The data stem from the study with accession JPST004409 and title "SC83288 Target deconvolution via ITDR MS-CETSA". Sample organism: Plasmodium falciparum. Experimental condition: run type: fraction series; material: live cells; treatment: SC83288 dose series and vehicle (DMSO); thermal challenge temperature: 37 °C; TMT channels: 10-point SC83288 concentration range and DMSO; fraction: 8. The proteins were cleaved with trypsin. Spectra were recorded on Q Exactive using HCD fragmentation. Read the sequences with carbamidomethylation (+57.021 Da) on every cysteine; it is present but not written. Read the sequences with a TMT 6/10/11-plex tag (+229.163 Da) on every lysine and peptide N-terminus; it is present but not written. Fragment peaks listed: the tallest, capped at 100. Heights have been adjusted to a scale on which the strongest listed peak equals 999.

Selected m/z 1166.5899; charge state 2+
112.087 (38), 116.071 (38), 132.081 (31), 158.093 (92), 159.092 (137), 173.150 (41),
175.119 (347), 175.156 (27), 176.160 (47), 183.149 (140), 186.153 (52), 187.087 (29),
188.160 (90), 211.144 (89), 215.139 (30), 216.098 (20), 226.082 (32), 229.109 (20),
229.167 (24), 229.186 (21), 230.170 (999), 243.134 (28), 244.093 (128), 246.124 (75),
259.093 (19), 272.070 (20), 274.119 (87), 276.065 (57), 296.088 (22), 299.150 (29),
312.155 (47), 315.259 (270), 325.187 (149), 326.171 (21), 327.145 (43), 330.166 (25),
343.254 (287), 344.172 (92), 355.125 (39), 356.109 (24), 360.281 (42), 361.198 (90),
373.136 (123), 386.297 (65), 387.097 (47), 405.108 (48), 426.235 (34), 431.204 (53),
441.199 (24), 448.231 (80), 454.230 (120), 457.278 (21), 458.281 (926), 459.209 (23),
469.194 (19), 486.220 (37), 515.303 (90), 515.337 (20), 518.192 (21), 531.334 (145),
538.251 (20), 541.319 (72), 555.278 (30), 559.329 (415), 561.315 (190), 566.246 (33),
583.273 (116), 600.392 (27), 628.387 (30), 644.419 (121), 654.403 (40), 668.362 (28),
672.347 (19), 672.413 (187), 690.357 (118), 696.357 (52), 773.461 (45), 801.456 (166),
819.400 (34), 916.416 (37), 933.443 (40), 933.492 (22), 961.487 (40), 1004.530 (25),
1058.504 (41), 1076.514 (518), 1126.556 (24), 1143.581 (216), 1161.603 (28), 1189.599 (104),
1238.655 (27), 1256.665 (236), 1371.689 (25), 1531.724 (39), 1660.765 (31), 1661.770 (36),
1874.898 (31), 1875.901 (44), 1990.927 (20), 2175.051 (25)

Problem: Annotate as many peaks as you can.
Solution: 112.087: imm. R-NH3 | 158.093: y1-NH3 | 159.092: imm. W | 175.119: y1 | 183.149: IP-CO internal | 211.144: IP internal | 215.139: TI internal | 216.098: NE-CO internal | 226.082: NE-H2O internal | 230.170: tag ion | 243.134: IE internal | 244.093: NE internal | 246.124: SW-CO internal | 259.093: EE internal | 274.119: SW internal | 276.065: CD internal | 312.155: DTI-H2O internal | 315.259: a1 | 325.187: PIN internal | 326.171: DIP internal | 330.166: DTI internal | 343.254: b1 | 344.172: y2-NH3 | 355.125: NEE-H2O internal | 361.198: y2 | 373.136: NEE internal | 387.097: ECD-H2O internal | 405.108: ECD internal | 431.204: y3-NH3 | 448.231: y3 | 454.230: PINE internal | 458.281: b2 | 459.209: DTIE internal | 486.220: INEE internal | 518.192: IECD internal | 531.334: a3 | 541.319: b3-H2O | 559.329: b3 | 561.315: y4 | 583.273: PINEE internal | 644.419: a4 | 654.403: b4-H2O | 672.347: y5-H2O | 672.413: b4 | 690.357: y5 | 696.357: PINEEL internal | 773.461: a5 | 801.456: b5 | 819.400: y6 | 916.416: y7-NH3 | 933.443: y7 | 933.492: a6 | 961.487: b6 | 1058.504: b7-H2O | 1076.514: b7 | 1126.556: y9-NH3 | 1143.581: y9 | 1161.603: a8 | 1189.599: b8 | 1238.655: y10-H2O | 1256.665: y10 | 1371.689: y11 | 1531.724: y12 | 1660.765: y13 | 1661.770: y13+i | 1874.898: y15 | 1875.901: y15+i

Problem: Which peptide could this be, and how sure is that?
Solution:
1) LDTIECDIPINEELSWR | high

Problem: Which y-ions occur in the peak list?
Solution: y1, y2, y3, y4, y5, y6, y7, y9, y10, y11, y12, y13 and y15.

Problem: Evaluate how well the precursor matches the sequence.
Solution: From the calculated m/z, 1166.5883, an error of +1.4 ppm follows.

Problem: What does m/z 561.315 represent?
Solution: Identity of m/z 561.315: y4 - the last 4 residues (LSWR), charge 1+.